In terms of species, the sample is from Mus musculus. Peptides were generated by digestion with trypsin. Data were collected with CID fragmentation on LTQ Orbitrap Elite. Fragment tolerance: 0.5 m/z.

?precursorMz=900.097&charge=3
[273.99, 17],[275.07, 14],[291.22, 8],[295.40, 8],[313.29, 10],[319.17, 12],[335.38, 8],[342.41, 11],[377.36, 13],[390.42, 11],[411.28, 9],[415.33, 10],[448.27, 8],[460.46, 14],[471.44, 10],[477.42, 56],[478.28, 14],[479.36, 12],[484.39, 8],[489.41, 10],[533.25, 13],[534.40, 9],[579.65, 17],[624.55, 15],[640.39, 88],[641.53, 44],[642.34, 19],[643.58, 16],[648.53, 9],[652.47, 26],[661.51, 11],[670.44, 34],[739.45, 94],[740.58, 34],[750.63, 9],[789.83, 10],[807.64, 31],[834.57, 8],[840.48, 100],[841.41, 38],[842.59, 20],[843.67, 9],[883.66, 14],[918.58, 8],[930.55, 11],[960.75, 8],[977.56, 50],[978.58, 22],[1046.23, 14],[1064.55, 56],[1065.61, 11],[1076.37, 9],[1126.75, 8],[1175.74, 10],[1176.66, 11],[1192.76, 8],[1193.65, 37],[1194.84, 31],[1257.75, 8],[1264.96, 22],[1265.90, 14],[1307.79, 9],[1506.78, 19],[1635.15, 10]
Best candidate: GNFLTHHETGVAGANQSHTVYSQSR
Match probability: 0.99
Modifications: none | Share of listed intensity explained: 66% | Species: Mus musculus | Observed mass: 2697.269 Da | Order not fixed by the main ion series: G1-F3, L4-H6, H7-V11, A12-G13, A14-N15, Q23-R25
Labelled peaks: 291.22 [a3] | 319.17 [b3] | 390.42 [y3] | 415.33 [b4-17] | 477.42 [y4] | 478.28 [y4 isotope] | 489.41 [y8^2] | 533.25 [b5 or y9^2] | 640.39 [y5] | 641.53 [y5 isotope] | 652.47 [b13-18^2 or b6-18] | 661.51 [b13^2] | 670.44 [b6] | 739.45 [y6] | 740.58 [y6 isotope] | 840.48 [y7] | 841.41 [y7 isotope] | 918.58 [b8-18] | 977.56 [y8] | 978.58 [y8 isotope] | 1064.55 [y9] | 1065.61 [y9 isotope] | 1176.66 [b11-17] | 1192.76 [y10] | 1193.65 [b11] | 1194.84 [b11 isotope] | 1506.78 [b15]